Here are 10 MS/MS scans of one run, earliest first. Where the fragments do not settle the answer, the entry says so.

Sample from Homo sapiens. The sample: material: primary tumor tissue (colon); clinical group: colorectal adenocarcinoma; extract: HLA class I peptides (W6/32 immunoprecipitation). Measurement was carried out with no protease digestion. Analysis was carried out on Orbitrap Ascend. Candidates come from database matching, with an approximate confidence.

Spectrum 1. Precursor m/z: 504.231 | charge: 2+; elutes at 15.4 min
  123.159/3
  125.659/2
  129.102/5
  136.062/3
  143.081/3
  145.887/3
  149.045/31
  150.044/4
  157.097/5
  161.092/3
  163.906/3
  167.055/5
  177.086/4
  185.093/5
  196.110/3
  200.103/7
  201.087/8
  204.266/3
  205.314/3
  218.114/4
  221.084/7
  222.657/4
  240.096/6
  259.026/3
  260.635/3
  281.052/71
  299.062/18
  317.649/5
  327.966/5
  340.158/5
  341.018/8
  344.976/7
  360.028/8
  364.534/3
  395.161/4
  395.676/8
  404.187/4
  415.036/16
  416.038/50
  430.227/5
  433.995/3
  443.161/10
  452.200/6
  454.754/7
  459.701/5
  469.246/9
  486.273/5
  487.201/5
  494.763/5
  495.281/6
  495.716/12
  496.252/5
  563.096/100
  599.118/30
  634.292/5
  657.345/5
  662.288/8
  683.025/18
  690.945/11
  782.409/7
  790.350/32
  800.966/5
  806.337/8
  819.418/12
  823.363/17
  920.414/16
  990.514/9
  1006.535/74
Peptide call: no reliable match

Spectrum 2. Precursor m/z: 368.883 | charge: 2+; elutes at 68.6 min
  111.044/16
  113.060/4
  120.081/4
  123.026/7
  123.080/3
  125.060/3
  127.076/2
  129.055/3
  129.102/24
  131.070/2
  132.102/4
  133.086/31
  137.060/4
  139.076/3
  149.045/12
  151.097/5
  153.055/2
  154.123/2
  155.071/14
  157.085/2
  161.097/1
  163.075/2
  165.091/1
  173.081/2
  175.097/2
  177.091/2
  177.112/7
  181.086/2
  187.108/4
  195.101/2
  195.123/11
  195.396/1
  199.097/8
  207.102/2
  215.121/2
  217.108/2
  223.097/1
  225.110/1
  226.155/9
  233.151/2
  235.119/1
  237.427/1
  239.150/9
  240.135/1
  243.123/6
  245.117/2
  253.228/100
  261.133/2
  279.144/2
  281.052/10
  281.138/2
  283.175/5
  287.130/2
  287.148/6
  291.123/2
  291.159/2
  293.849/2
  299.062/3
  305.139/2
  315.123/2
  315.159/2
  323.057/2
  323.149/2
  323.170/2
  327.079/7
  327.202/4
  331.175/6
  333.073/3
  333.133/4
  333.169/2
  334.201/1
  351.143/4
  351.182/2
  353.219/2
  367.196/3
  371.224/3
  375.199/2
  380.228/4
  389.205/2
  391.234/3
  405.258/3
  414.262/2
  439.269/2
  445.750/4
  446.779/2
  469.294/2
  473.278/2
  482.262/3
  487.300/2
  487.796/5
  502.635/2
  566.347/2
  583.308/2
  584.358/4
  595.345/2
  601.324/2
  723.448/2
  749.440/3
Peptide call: no peptide assigned

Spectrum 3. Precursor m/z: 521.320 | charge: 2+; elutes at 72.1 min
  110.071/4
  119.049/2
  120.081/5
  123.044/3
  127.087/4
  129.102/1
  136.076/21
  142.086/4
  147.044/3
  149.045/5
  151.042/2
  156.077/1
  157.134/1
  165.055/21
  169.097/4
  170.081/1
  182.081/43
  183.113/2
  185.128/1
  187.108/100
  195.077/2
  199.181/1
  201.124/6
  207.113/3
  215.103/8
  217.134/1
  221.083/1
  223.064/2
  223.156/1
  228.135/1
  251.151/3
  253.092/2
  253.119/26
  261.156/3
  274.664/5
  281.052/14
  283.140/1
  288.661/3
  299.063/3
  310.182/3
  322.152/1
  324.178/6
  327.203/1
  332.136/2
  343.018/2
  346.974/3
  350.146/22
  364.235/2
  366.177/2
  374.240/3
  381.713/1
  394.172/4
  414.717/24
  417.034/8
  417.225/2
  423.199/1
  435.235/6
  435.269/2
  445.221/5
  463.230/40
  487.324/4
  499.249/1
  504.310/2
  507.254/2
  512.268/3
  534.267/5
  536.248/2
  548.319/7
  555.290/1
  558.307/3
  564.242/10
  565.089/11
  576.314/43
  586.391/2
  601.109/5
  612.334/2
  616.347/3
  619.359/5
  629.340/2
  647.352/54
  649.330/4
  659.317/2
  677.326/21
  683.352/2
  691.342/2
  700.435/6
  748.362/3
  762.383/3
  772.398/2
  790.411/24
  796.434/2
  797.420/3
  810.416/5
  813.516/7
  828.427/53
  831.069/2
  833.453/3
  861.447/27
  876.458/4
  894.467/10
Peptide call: EVINVLINK (likely, 70%)
Annotated peaks:
  129.102 y1-H2O
  201.124 a2
  261.156 y2
  374.240 y3
  487.324 y4
  586.391 y5
  700.435 y6
  813.516 y7
Probable second peptide in the scan: DVPDHIIAY (2+, m/z 521.76): y1 182.081, b2 215.103, y2 253.119, b5 564.242, y5 616.347, b6 677.326, b7 790.411, y7 828.427, b8 861.447

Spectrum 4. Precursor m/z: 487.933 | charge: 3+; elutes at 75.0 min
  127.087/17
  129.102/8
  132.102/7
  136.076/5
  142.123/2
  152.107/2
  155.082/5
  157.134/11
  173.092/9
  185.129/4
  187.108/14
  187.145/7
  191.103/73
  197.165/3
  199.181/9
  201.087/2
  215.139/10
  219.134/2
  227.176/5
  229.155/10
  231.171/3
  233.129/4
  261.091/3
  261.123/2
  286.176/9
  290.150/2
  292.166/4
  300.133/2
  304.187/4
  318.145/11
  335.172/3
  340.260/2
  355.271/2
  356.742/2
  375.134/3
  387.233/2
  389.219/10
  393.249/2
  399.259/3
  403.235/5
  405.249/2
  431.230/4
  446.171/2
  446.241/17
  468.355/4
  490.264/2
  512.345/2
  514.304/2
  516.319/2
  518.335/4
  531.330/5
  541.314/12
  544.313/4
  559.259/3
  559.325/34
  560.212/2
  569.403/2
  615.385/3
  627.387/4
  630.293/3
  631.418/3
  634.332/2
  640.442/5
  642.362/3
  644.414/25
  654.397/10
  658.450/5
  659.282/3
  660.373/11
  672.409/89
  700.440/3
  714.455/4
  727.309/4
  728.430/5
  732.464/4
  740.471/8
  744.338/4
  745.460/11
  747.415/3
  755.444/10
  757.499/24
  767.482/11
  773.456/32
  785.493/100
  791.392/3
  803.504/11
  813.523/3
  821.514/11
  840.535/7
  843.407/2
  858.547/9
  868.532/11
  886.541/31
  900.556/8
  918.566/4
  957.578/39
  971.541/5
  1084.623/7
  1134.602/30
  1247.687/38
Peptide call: unidentified

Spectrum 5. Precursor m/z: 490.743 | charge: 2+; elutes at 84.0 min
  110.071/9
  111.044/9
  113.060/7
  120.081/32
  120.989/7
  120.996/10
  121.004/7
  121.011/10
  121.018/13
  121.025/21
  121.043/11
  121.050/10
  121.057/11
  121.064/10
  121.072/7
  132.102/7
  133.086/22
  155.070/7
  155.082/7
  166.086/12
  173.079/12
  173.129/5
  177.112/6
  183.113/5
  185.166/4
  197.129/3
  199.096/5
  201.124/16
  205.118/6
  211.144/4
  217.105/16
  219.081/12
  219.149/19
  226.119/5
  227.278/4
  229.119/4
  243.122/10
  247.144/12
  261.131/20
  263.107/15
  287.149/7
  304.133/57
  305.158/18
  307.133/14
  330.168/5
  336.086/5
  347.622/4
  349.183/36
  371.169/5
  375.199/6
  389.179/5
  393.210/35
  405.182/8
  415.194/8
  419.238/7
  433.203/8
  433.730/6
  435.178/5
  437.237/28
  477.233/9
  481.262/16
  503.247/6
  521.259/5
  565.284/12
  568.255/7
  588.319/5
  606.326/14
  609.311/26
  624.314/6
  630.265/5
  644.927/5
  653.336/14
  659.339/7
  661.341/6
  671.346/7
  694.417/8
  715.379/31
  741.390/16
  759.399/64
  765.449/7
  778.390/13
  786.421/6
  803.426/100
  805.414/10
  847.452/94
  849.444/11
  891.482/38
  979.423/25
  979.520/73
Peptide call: no reliable match

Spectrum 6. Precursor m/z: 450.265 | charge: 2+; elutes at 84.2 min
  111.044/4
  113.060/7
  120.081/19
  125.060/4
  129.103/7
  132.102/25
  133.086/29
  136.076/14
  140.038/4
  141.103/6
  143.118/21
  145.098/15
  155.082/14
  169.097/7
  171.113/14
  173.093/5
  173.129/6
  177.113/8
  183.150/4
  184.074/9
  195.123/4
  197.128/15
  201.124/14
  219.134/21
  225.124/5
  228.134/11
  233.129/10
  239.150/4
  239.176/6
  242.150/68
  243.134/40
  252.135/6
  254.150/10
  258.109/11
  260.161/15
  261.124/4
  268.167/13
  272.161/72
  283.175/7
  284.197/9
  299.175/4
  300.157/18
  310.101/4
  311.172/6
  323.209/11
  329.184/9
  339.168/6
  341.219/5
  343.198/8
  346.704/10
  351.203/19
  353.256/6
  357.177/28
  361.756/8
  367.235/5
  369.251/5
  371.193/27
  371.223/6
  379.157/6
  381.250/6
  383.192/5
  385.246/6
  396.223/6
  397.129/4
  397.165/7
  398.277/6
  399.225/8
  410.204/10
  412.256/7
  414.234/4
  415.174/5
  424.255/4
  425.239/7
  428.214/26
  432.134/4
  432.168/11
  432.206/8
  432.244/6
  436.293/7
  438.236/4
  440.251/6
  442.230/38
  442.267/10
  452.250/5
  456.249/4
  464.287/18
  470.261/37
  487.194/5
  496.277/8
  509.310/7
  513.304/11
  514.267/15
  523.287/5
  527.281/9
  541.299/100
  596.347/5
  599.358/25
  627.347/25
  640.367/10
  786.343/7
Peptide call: none found

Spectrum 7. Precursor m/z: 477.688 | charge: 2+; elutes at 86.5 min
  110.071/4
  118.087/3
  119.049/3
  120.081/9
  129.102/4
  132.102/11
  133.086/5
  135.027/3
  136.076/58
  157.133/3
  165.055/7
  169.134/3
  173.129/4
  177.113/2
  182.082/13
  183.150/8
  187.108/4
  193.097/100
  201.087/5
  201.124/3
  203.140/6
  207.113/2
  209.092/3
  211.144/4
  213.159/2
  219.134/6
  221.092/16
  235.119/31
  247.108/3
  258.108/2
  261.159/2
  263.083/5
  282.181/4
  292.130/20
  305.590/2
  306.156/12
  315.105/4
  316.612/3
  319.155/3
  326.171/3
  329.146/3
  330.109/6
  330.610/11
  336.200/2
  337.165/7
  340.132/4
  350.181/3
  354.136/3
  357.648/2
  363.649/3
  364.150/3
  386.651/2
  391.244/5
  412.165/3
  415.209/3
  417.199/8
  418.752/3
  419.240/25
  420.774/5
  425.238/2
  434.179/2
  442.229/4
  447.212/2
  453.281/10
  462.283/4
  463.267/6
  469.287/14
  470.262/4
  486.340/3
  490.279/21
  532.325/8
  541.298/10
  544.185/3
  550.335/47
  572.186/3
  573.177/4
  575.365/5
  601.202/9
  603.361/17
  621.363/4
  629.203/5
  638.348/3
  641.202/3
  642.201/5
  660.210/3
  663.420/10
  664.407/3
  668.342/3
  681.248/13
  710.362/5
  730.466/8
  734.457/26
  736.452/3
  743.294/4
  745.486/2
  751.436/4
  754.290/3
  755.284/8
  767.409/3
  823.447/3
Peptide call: no peptide assigned

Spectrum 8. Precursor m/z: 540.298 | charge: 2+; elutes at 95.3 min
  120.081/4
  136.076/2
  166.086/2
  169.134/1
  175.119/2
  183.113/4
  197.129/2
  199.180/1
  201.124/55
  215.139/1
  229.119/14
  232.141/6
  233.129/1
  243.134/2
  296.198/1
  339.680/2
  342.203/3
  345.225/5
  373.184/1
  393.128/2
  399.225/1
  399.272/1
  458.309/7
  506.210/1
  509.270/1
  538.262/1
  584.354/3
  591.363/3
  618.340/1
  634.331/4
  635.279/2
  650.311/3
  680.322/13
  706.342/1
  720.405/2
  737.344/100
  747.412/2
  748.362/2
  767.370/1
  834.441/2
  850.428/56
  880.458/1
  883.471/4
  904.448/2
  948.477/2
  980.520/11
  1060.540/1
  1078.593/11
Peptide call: none found

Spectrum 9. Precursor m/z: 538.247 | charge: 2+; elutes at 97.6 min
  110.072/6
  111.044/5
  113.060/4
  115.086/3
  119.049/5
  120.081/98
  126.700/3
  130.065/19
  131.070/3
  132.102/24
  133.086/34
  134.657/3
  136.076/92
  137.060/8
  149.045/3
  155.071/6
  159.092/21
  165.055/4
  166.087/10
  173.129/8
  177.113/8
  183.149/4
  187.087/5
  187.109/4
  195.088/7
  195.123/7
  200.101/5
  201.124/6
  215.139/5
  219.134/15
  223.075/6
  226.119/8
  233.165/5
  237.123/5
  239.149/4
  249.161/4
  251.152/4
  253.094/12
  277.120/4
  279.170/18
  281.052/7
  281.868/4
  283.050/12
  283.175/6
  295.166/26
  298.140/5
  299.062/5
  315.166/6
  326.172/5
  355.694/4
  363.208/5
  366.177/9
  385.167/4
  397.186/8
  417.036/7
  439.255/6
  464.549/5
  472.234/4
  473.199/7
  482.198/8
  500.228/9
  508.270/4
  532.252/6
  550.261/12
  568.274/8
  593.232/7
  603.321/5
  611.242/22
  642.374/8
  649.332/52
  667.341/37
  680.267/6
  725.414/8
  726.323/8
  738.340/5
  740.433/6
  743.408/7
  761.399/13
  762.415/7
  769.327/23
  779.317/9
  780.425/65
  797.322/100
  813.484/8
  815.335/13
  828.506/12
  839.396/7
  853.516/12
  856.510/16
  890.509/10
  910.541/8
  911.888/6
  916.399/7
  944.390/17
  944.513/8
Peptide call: GHATDEWFL (very likely, 90%)
Monoisotopic mass: 1074.4771 Da
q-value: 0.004
Residues the ladder does not order: G1-H2, A3-D5
Annotated peaks:
  110.072 imm(H)
  120.081 imm(F)
  132.102 y1
  159.092 imm(W)
  195.088 b2
  279.170 y2
  482.198 b5
  593.232 b6-H2O
  611.242 b6
  769.327 a7
  779.317 b7-H2O
  797.322 b7
  916.399 a8
  944.390 b8

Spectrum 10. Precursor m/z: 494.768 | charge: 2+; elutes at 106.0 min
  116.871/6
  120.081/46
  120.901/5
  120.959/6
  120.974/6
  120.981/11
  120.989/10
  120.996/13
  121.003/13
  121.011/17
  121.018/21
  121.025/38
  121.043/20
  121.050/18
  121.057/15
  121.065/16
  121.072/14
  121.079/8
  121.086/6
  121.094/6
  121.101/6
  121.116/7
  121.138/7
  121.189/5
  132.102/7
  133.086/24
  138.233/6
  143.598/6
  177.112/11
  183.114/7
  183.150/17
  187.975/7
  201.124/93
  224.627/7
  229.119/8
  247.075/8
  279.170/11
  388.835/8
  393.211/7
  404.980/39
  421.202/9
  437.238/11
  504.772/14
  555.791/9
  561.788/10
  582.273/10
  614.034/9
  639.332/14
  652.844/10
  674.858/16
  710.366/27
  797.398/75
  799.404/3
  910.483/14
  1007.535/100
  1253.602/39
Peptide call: no confident match
A peptide near this m/z would explain some peaks: DIMDPISKFMER (3+, m/z 494.58): b2 229.119, y4 582.273, y5 710.366, y6 797.398, y7 910.483, y8 1007.535, y10 1253.602